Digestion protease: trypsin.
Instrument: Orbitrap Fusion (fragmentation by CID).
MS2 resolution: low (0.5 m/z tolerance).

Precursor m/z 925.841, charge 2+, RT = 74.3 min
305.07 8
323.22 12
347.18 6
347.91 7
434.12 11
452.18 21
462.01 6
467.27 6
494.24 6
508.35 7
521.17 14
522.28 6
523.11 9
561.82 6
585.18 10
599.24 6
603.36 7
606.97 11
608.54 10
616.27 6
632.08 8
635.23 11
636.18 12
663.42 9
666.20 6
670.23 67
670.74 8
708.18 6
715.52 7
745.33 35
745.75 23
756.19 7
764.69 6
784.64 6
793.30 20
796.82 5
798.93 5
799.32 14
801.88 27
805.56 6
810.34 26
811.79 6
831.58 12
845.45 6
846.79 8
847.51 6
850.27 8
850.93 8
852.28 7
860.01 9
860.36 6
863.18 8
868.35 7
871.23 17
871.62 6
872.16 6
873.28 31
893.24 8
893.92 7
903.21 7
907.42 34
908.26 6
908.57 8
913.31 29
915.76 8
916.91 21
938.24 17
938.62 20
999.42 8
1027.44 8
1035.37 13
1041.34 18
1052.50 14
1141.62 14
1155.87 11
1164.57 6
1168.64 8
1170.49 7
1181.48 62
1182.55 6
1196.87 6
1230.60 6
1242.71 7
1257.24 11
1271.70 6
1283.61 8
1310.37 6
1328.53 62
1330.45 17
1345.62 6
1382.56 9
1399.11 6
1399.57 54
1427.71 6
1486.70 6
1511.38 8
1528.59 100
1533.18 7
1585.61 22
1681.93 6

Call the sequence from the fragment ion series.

The 2+ precursor ion, m/z 925.841, has neutral mass 1849.667 Da.

y series from the C-terminal end, starting value H2O + H+ (19.018):
y? 323.22: +304.20 = an unread stretch
y? 452.18: +128.96 = E
y? 523.11: +70.93 = A
y? 670.23: +147.12 = F
y? 799.32: +129.09 = E
y? 913.31: +113.99 = N
y? 1041.34: +128.03 = K/Q
y? 1170.49: +129.15 = E
y? 1330.45: +159.96 = C(+57.02)
Difference between MH+ and the last y ion: 520.22 = an unread stretch

b-ion series, N-terminus onward, starting at 1.007 (a proton):
b? 521.17: +520.16 = an unread stretch
b? 810.34: +289.17 = a gap (could be C(+57.02) + E, in either order)
b? 938.24: +127.90 = K/Q
b? 1052.50: +114.26 = N
b? 1181.48: +128.98 = E
b? 1328.53: +147.05 = F
b? 1399.57: +71.04 = A
b? 1528.59: +129.02 = E
b? 1585.61: +57.02 = G
What is left from the last b ion to MH+ less water: 247.05 = a gap (could be C(+57.02) + S, in either order)

Combined: <gap 520.16>C[+57.0215]E(K/Q)NEFAEG<gap 247.05>. These steps give only the mass of each gap.

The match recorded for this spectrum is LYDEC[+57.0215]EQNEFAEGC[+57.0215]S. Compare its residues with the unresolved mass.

LYDE weighs 520.217, for the gap of 520.16.
C[+57.0215]S weighs 247.063, for the gap of 247.05.
Its calculated mass is 1849.677 Da, and the precursor gives 1849.667.

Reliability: firm
Marked peaks: 305.07 (y3-H2O), 323.22 (y3), 434.12 (y4-H2O), 452.18 (y4), 521.17 (b4), 522.28 (b4 isotope), 523.11 (y5), 670.23 (y6), 793.30 (b6-NH3), 799.32 (y7), 810.34 (b6), 913.31 (y8), 916.91 (prec-H2O 2+), 938.24 (b7), 1035.37 (b8-NH3), 1041.34 (y9), 1052.50 (b8), 1164.57 (b9-NH3), 1170.49 (y10), 1181.48 (b9), 1182.55 (b9 isotope), 1328.53 (b10), 1330.45 (y11), 1382.56 (b11-NH3), 1399.57 (b11), 1528.59 (b12), 1585.61 (b13)